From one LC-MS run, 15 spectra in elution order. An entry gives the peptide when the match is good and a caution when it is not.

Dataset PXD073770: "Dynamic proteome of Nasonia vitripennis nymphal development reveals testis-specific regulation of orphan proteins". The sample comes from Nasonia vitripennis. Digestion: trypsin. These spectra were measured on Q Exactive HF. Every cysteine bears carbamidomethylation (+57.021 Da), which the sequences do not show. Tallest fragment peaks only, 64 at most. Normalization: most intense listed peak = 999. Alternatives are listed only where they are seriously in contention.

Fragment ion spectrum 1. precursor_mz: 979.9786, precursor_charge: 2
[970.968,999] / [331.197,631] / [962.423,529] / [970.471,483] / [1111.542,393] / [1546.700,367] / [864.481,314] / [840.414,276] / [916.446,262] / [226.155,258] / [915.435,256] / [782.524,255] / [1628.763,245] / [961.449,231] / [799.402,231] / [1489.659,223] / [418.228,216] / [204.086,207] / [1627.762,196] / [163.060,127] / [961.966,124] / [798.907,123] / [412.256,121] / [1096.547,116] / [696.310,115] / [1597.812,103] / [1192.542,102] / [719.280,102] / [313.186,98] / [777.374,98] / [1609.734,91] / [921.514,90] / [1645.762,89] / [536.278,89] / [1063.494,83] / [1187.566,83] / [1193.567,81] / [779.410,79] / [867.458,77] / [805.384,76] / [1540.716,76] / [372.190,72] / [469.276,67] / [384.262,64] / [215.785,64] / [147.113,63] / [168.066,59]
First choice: KPSVGPAETANENGTSSPSK at M+1, 99%
Identified fragments: 970.968 -> parent-NH3 2+, 331.197 -> y3, 970.471 -> parent-H2O 2+, 1546.700 -> y16, 226.155 -> b2, 915.435 -> y19 2+, 1628.763 -> y17-NH3, 1489.659 -> y15, 418.228 -> y4, 1627.762 -> b17, 412.256 -> b4, 1192.542 -> y12, 313.186 -> b3, 777.374 -> y8, 1609.734 -> b17-H2O, 1645.762 -> y17, 867.458 -> b9, 805.384 -> b17-H2O 2+, 1540.716 -> b16, 469.276 -> b5, 384.262 -> a4, 147.113 -> y1

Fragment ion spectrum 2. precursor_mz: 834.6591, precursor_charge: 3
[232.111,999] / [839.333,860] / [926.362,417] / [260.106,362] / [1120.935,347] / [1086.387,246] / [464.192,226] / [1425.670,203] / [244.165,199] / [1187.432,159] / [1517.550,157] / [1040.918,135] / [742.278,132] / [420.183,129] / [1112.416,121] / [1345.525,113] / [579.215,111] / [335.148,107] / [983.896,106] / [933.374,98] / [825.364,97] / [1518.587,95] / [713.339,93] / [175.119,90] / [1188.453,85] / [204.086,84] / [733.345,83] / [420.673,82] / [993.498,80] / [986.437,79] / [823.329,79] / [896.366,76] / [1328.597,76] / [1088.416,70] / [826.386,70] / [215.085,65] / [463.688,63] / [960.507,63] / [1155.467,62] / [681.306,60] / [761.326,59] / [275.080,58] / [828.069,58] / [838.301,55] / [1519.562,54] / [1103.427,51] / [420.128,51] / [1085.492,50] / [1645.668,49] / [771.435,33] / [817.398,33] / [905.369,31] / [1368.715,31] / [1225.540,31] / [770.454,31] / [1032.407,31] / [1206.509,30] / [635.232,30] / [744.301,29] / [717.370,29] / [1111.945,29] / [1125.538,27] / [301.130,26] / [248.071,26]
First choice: CVCNTGYKGDGTTCSPYDECR at M+2, 99%
Identified fragments: 232.111 -> a2, 839.333 -> y6, 926.362 -> y7, 260.106 -> b2, 1120.935 -> y19 2+, 1086.387 -> y8, 464.192 -> y3, 1187.432 -> y9, 1517.550 -> y13, 1040.918 -> y18 2+, 742.278 -> y5, 1112.416 -> y19-NH3 2+, 1345.525 -> y11, 579.215 -> y4, 335.148 -> y2, 983.896 -> y17 2+, 933.374 -> y16 2+, 175.119 -> y1, 823.329 -> y14 2+, 463.688 -> y7 2+, 1155.467 -> b10, 275.080 -> internal-CN, 1645.668 -> y14, 1032.407 -> y18-NH3 2+, 635.232 -> b5, 1111.945 -> y19-H2O 2+, 248.071 -> internal-CS

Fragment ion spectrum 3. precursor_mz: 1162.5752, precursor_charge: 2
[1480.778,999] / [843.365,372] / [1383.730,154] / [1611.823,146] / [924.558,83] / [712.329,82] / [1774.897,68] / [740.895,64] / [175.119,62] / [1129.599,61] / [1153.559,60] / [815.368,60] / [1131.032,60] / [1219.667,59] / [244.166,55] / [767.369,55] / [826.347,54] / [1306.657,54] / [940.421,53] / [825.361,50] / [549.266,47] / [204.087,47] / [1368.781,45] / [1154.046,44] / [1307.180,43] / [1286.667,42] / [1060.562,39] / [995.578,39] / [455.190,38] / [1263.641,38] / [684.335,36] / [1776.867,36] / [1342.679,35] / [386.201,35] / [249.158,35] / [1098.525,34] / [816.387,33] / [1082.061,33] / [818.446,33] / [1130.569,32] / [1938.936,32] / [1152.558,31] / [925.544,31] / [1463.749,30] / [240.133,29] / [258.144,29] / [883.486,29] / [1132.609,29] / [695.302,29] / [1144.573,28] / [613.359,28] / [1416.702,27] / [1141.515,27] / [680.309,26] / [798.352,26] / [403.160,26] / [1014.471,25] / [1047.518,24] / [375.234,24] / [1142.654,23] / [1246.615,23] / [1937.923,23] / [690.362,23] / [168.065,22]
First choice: KEQYYMPPPELEKWESIR at M+1, 99%
Identified fragments: 1480.778 -> y12, 843.365 -> b6, 1383.730 -> y11, 1611.823 -> y13, 712.329 -> b5, 1774.897 -> y14, 740.895 -> y12 2+, 175.119 -> y1, 1153.559 -> parent-NH3 2+, 826.347 -> b6-NH3, 940.421 -> b7, 825.361 -> b6-H2O, 549.266 -> b4, 1286.667 -> y10, 1060.562 -> y8, 455.190 -> internal-QYY, 684.335 -> a5, 386.201 -> b3, 818.446 -> y6, 1938.936 -> y15 iso1, 1463.749 -> y12-NH3, 240.133 -> b2-H2O, 258.144 -> b2, 695.302 -> b5-NH3, 680.309 -> b11-NH3 2+, 403.160 -> internal-WES, 375.234 -> y3, 1937.923 -> y15, 690.362 -> y5

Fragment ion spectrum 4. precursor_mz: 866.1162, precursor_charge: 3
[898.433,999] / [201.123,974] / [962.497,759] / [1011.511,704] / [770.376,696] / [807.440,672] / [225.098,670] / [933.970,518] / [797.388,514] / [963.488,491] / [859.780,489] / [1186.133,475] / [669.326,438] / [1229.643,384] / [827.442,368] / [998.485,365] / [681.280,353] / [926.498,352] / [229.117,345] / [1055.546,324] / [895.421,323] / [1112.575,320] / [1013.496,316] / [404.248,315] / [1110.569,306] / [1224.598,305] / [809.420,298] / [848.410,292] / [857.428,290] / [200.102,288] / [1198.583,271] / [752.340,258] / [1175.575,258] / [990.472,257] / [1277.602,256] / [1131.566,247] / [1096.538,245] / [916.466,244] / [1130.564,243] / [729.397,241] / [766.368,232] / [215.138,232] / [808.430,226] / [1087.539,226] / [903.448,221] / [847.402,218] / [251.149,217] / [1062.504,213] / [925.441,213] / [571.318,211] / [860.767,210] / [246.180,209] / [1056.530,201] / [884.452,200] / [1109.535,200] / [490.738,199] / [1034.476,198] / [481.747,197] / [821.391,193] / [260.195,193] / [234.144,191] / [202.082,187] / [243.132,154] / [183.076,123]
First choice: HSFNNDIAIIELDREVPLDSAVK at M+1, 30%
Identified fragments: 225.098 -> b2, 933.970 -> b16 2+, 859.780 -> parent-H2O 3+, 1186.133 -> y21 2+, 1229.643 -> y22 2+, 1112.575 -> y20 2+, 404.248 -> y4, 1175.575 -> b21 2+, 1131.566 -> b20-NH3 2+, 1096.538 -> b19 2+, 1087.539 -> b19-H2O 2+, 925.441 -> b16-NH3 2+, 246.180 -> y2, 884.452 -> b15 2+

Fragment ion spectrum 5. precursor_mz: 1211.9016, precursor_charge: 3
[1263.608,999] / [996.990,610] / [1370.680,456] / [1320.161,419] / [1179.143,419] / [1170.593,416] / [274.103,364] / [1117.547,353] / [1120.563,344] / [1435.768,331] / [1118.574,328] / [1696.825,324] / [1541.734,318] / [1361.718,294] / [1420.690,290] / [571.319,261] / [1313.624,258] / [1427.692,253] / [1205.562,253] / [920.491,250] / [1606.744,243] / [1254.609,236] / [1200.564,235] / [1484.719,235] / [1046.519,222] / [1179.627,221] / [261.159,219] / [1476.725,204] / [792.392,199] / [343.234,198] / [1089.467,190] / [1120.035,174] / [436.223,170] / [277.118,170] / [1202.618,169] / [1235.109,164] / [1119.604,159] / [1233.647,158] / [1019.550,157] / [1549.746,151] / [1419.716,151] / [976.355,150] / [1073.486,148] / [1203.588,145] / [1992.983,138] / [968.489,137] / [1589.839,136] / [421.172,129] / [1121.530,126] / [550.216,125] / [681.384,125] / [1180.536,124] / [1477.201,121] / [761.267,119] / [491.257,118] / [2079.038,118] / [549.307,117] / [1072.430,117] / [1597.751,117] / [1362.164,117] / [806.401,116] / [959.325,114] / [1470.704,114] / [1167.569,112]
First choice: SGEFENNNTLGETFVGACDIDKDVVKNELSAMK at M+2, 75% or SGEFEN(+0.98)NNTLGETFVGACDIDKDVVKNELSAMK at M+1, 15%
Either deamidation, or the instrument picked a heavier isotope.
Identified fragments under the best match: 1263.608 -> y23 2+, 996.990 -> y18 2+, 1370.680 -> y25 2+, 1320.161 -> y24 2+, 1170.593 -> y21 2+, 274.103 -> b3, 1541.734 -> y28 2+, 1427.692 -> y26 2+, 1205.562 -> parent-NH3 3+, 920.491 -> y8, 1254.609 -> y23-H2O 2+, 1484.719 -> y27 2+, 1046.519 -> y19 2+, 792.392 -> y7, 1089.467 -> b10-NH3, 436.223 -> y4, 277.118 -> internal-EF, 1235.109 -> y22 2+, 1233.647 -> y11, 1019.550 -> y9, 976.355 -> b9-NH3, 1992.983 -> y18, 968.489 -> y17 2+, 1589.839 -> y14, 421.172 -> b4, 550.216 -> b5, 681.384 -> y12 2+, 761.267 -> b7-NH3, 549.307 -> y5, 1597.751 -> y29-NH3 2+, 1362.164 -> y25-NH3 2+

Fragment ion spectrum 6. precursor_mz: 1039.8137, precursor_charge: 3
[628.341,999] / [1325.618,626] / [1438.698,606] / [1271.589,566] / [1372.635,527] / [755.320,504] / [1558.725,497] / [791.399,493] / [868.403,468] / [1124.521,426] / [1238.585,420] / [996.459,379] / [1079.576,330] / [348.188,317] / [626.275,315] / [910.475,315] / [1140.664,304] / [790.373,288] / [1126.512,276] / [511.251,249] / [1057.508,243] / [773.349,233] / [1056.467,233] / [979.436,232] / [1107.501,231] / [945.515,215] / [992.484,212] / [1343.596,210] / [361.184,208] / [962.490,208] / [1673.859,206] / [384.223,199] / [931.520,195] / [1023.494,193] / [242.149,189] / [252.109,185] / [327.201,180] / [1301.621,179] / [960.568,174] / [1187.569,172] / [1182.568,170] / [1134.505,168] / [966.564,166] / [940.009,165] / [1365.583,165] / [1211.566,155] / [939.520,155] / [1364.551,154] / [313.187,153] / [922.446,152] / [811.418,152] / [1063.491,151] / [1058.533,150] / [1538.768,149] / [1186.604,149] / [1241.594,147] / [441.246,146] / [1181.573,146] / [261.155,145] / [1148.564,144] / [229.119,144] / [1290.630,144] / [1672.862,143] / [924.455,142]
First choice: NPTKPCLVFEDQEWTFQQIEDYSNK at M+1, 95%
Identified fragments: 1271.589 -> y10, 1372.635 -> y11, 755.320 -> y6, 1558.725 -> b13, 868.403 -> y7, 1124.521 -> y9, 996.459 -> y8, 348.188 -> y3, 626.275 -> y5, 910.475 -> b8, 511.251 -> y4, 979.436 -> y8-NH3, 1107.501 -> y9-NH3, 327.201 -> internal-PTK, 1301.621 -> b11, 811.418 -> b7, 1186.604 -> b10, 441.246 -> b4, 1181.573 -> b19 2+, 261.155 -> y2

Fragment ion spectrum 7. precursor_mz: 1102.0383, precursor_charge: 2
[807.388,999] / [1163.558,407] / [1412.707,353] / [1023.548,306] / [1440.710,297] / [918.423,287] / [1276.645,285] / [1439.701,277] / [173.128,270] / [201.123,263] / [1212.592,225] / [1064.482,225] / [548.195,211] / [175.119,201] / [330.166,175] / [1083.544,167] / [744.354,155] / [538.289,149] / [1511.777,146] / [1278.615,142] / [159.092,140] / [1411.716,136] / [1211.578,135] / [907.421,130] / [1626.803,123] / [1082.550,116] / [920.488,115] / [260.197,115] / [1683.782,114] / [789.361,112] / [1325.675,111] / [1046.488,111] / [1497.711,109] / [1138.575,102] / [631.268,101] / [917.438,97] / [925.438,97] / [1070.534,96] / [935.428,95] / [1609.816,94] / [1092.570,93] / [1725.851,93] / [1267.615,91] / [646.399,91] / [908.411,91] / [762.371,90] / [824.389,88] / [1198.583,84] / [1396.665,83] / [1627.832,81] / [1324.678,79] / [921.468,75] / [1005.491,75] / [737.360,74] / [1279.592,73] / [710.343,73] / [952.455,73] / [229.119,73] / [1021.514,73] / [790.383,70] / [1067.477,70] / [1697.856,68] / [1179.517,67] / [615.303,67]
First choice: TVEFDGLYIVEQPGDYDLK at M+2, 99%
Identified fragments: 807.388 -> y7, 1163.558 -> y10, 1440.710 -> y12 iso1, 918.423 -> y8-NH3, 1276.645 -> y11, 1439.701 -> y12, 173.128 -> a2, 201.123 -> b2, 1064.482 -> y9, 548.195 -> internal-PGDYD, 330.166 -> b3, 744.354 -> b7-H2O, 538.289 -> y4, 907.421 -> b8-H2O, 260.197 -> y2, 1046.488 -> y9-H2O, 631.268 -> b6-H2O, 917.438 -> y8-H2O, 925.438 -> b8, 1609.816 -> y14, 762.371 -> b7, 710.343 -> y6, 229.119 -> internal-VE

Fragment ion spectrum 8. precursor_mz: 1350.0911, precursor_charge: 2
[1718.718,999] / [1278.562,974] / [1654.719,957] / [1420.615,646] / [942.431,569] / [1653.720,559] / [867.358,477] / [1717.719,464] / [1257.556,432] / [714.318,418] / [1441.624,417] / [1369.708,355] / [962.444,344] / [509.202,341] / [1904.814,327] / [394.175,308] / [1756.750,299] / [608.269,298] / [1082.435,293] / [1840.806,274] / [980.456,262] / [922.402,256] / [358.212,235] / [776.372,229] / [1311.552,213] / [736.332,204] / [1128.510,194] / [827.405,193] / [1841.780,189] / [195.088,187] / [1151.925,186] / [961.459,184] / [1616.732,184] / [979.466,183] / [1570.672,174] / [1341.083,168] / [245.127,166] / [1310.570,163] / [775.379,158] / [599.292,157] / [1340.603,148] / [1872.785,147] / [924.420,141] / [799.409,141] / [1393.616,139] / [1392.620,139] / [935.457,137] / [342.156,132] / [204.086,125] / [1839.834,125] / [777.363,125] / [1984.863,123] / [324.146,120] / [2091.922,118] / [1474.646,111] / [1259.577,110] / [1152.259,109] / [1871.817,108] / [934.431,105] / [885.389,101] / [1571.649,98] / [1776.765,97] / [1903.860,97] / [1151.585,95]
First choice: HGFSGLDLDWEYPVCWQVDCSK at M+1, 99%
Identified fragments: 1278.562 -> y10, 1420.615 -> b12, 942.431 -> b9, 1257.556 -> b11, 714.318 -> b7, 1441.624 -> y11, 509.202 -> y4, 394.175 -> y3, 1756.750 -> y13, 608.269 -> y5, 1082.435 -> y8, 922.402 -> y7, 736.332 -> y6, 1128.510 -> b10, 827.405 -> b8, 195.088 -> b2, 1616.732 -> b14, 1570.672 -> y12, 1341.083 -> parent-NH3 2+, 599.292 -> b6, 924.420 -> b9-H2O, 799.409 -> a8, 1393.616 -> a12 iso1, 1392.620 -> a12, 342.156 -> b3, 1984.863 -> y15, 324.146 -> b3-H2O, 1776.765 -> b15

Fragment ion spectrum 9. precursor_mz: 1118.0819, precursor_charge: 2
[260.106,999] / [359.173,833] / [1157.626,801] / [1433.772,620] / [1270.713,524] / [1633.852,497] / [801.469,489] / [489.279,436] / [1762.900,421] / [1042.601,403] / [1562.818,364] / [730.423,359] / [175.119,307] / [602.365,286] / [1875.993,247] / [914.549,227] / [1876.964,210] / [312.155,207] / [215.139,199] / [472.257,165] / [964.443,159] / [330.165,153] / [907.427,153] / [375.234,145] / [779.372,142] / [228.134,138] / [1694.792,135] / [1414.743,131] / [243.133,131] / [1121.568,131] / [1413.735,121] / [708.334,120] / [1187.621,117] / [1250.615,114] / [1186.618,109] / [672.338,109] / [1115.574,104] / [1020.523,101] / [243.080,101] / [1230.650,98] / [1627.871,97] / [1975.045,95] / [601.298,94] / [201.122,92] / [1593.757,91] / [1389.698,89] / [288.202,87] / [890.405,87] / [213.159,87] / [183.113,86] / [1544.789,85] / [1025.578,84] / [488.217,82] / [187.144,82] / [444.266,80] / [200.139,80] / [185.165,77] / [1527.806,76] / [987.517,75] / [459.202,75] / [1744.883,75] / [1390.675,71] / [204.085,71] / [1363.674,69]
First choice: MQVIEAEYIDQLAQINSLR at M+1, 99%
Identified fragments: 260.106 -> b2, 359.173 -> b3, 1157.626 -> y10, 1433.772 -> y12, 1270.713 -> y11, 1633.852 -> y14, 489.279 -> y4, 1762.900 -> y15, 1042.601 -> y9, 1562.818 -> y13, 730.423 -> y6, 175.119 -> y1, 602.365 -> y5, 1875.993 -> y16, 914.549 -> y8, 215.139 -> internal-IE-CO, 472.257 -> b4, 964.443 -> b8, 375.234 -> y3, 228.134 -> internal-QV, 243.133 -> internal-IE, 672.338 -> b6, 243.080 -> b2-NH3, 1975.045 -> y17, 601.298 -> b5, 201.122 -> internal-SL, 288.202 -> y2, 213.159 -> internal-VI, 183.113 -> internal-SL-H2O, 1544.789 -> y13-H2O, 1025.578 -> y9-NH3, 444.266 -> a4, 200.139 -> internal-QV-CO, 185.165 -> internal-VI-CO, 1744.883 -> y15-H2O

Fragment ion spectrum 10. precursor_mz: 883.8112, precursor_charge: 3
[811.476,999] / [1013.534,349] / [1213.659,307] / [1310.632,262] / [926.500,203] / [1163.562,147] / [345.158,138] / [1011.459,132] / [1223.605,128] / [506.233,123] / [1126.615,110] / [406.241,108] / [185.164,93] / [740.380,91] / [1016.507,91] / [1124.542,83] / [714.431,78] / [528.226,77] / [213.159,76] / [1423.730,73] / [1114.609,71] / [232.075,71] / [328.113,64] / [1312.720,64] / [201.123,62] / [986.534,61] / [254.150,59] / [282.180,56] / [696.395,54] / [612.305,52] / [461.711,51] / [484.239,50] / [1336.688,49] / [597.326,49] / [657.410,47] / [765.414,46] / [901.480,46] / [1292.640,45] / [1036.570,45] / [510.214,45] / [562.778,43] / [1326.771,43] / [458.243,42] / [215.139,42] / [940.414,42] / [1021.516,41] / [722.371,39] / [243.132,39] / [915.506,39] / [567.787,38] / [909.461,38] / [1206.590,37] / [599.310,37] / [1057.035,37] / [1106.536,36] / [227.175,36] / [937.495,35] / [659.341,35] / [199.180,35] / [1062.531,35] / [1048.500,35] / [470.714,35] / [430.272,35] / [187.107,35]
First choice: VLPDDSLPESVALVSLSDPGGAVLAAR at M+1, 80% or VLPDDSLPESAVLVSLSDPGGAVLAAR at M+1, 5%
These differ by one swap of neighbours.
Identified fragments under the best match: 811.476 -> y9, 1013.534 -> y11, 1213.659 -> y13, 926.500 -> y10, 1223.605 -> b12, 1126.615 -> y12, 406.241 -> y9 2+, 185.164 -> a2, 740.380 -> b7, 714.431 -> y8, 528.226 -> internal-PDDSL, 213.159 -> b2, 328.113 -> internal-PDD, 1312.720 -> y14, 201.123 -> internal-SL, 484.239 -> internal-PESVA, 1336.688 -> b13, 597.326 -> internal-PESVAL, 657.410 -> y7, 722.371 -> b7-H2O, 430.272 -> y4, 187.107 -> internal-SV

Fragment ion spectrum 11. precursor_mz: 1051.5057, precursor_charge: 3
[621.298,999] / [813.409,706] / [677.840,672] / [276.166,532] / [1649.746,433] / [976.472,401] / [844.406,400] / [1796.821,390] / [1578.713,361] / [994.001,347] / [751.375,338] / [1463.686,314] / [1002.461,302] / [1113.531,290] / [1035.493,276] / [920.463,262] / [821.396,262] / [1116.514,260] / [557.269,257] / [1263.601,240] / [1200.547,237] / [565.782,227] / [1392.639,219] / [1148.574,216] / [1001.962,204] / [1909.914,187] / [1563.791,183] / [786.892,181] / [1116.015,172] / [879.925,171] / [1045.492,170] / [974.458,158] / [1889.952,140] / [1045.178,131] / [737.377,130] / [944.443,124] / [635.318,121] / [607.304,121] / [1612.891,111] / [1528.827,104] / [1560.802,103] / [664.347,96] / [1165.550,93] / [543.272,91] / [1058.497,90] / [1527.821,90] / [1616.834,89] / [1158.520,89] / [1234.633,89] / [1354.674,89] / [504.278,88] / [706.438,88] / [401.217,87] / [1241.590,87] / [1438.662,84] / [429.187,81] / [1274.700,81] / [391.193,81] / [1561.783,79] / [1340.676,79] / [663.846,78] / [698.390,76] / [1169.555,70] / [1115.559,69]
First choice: RLEEAVDYHQLFADAEDIDVWMLDTR at M+2, 99%
Identified fragments: 621.298 -> b10 2+, 813.409 -> b7, 677.840 -> b11 2+, 276.166 -> y2, 1649.746 -> y14, 976.472 -> b8, 844.406 -> b14 2+, 1796.821 -> y15, 1578.713 -> y13, 751.375 -> b12 2+, 1463.686 -> y12, 1002.461 -> b17 2+ iso1, 1113.531 -> b9, 1035.493 -> y8, 920.463 -> y7, 821.396 -> y6, 1116.514 -> b19 2+ iso1, 557.269 -> b9 2+, 1263.601 -> y10, 565.782 -> y9-H2O 2+, 1392.639 -> y11, 1148.574 -> y9, 1001.962 -> b17 2+, 1909.914 -> y16, 786.892 -> b13 2+, 1116.015 -> b19 2+, 879.925 -> b15 2+, 944.443 -> b16 2+, 635.318 -> y5, 1165.550 -> b20 2+, 1058.497 -> b18 2+, 1354.674 -> b11, 504.278 -> y4, 1241.590 -> b10, 429.187 -> internal-YHQ, 391.193 -> y3

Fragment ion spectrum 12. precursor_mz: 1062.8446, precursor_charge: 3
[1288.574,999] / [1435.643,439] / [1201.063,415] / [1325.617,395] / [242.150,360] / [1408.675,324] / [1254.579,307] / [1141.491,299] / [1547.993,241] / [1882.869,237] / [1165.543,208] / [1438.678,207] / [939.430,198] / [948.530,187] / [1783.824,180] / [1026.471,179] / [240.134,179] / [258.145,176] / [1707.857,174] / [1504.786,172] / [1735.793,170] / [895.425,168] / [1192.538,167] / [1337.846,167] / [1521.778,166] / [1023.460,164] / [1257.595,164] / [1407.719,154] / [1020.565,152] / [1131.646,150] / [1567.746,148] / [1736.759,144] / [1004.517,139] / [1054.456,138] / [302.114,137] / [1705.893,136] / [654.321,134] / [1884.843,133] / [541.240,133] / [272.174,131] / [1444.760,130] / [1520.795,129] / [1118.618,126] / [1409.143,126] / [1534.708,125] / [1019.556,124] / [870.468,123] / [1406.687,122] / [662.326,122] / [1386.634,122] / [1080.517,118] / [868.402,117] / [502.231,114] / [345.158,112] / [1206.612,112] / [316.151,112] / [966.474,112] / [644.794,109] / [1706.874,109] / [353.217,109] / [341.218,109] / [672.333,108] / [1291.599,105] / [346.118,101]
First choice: GLSIDWIAGNLYFSNVFPHDNYVEVCR at M+1, 99%
Identified fragments: 1288.574 -> y10, 1435.643 -> y11, 1201.063 -> y20 2+, 242.150 -> internal-IAG, 1882.869 -> y15, 1165.543 -> y19 2+, 939.430 -> y7, 240.134 -> b3-H2O, 258.145 -> b3, 1735.793 -> y14, 1192.538 -> y20-NH3 2+, 1023.460 -> y16 2+, 1257.595 -> y21 2+, 1054.456 -> y8, 654.321 -> b6-H2O, 1534.708 -> y12, 662.326 -> y5, 868.402 -> y14 2+, 502.231 -> internal-SIDW, 316.151 -> internal-SID, 644.794 -> y10 2+, 353.217 -> b4-H2O, 672.333 -> b6

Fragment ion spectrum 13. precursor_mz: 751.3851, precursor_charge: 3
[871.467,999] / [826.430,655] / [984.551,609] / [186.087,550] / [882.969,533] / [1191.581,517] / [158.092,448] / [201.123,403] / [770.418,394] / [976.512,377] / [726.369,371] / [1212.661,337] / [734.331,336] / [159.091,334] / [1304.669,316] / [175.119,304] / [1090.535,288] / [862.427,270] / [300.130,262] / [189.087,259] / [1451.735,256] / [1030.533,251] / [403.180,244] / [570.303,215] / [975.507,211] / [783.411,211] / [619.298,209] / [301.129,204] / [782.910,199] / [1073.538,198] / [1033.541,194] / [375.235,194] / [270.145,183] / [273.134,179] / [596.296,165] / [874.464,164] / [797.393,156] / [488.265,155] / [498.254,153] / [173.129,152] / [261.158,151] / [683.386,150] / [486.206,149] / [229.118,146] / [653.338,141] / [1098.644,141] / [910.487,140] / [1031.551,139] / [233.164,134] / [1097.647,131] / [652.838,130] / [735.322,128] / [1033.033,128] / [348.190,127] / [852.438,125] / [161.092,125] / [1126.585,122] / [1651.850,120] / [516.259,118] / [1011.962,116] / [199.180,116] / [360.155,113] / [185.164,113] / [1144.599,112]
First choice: NANWLSLFLTDLKDEDVTR at M+2, 99%
Identified fragments: 826.430 -> y14 2+, 186.087 -> b2, 882.969 -> y15 2+, 1191.581 -> y10, 158.092 -> a2, 201.123 -> internal-LS, 976.512 -> y8 iso1, 726.369 -> y12 2+, 734.331 -> y6, 159.091 -> Imm-W, 1304.669 -> y11, 175.119 -> y1, 1090.535 -> y9, 862.427 -> y7, 300.130 -> b3, 1451.735 -> y12, 975.507 -> y8, 783.411 -> y13 2+ iso1, 619.298 -> y5, 301.129 -> internal-NW, 782.910 -> y13 2+, 1033.541 -> y17 2+ iso1, 375.235 -> y3, 273.134 -> internal-NW-CO, 596.296 -> y10 2+, 874.464 -> y15-NH3 2+, 173.129 -> internal-LS-CO, 261.158 -> internal-LF, 486.206 -> b4, 229.118 -> internal-DL, 653.338 -> y11 2+ iso1, 233.164 -> internal-LF-CO, 652.838 -> y11 2+, 1033.033 -> y17 2+, 348.190 -> internal-SLF, 1651.850 -> y14

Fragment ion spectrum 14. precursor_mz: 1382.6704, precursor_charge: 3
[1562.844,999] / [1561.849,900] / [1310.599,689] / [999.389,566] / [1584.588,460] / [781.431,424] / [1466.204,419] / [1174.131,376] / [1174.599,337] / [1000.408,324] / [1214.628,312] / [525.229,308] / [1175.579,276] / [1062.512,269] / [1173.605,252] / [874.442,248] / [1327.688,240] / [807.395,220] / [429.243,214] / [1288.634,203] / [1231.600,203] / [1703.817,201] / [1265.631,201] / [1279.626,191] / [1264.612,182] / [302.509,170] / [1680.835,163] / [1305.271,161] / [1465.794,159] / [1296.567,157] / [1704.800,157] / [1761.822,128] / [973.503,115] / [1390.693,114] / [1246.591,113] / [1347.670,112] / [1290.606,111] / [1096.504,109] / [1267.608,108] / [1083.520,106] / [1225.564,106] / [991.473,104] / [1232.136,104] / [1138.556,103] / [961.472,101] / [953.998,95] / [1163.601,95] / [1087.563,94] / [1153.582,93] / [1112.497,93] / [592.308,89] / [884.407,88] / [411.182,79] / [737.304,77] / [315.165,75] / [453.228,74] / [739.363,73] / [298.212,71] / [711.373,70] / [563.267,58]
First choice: TLPPSENPDFDPEEDDPTLEASWPHLQLVYEFFLR at M+2, 90%
Identified fragments: 1562.844 -> y12 iso1, 1561.849 -> y12, 1310.599 -> b12, 781.431 -> y12 2+, 1466.204 -> y24 2+, 1214.628 -> y9, 525.229 -> internal-PPSEN, 1173.605 -> y19 2+, 874.442 -> y6, 1288.634 -> y21 2+, 1279.626 -> y21-H2O 2+, 973.503 -> y7, 411.182 -> internal-PPSE, 739.363 -> b7, 711.373 -> y5

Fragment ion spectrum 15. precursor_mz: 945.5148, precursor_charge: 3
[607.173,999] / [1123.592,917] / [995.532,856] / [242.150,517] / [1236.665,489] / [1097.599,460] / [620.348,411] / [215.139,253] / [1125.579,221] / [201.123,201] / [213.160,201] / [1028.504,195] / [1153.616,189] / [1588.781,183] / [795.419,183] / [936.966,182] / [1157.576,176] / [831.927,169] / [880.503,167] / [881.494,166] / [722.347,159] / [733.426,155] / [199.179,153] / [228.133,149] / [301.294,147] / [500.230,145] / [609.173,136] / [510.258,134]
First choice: KLPSETIQSIIGEEALQDFINFALR at M+2, 90%
Identified fragments: 1123.592 -> y9, 995.532 -> y8, 242.150 -> internal-IQ, 1236.665 -> y10, 1097.599 -> b10, 620.348 -> y5, 215.139 -> internal-TI, 201.123 -> internal-SI, 880.503 -> y7, 733.426 -> y6, 228.133 -> internal-IN